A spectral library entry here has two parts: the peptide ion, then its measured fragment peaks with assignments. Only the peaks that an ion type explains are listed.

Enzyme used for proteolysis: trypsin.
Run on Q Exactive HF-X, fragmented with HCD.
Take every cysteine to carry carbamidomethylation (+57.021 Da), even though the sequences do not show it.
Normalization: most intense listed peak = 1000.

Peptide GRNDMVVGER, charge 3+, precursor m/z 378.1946
- 673.319 275 = b6
- 645.322 148 = a6
- 574.248 729 = b5
- 460.258 1000 = y4
- 443.205 623 = b4
- 361.188 737 = y3
- 344.162 82 = y3-17
- 230.632 73 = y4(2+)
- 175.122 366 = y1
- 104.055 289 = imm. M
Chance of being right: 0.99